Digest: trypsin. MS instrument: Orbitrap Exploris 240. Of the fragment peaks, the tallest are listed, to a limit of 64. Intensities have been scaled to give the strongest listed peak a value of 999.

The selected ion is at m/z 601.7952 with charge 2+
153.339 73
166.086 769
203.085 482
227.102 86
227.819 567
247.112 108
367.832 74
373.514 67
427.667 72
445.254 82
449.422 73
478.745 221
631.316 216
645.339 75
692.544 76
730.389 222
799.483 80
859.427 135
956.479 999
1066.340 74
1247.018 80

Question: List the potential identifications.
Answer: VM(ox)PEVGEAQAR - 0.99

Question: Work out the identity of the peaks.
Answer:
- int PE, 227.10
- b2+, 247.11
- y4+, 445.25
- y9++, 478.75
- y6+, 631.32
- y7+, 730.39
- y8+, 859.43
- y9+, 956.48

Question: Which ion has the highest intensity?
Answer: The identity of the m/z 956.479 peak is y9+: the last 9 residues (PEVGEAQAR), charge 1+.

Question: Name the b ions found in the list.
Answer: b2.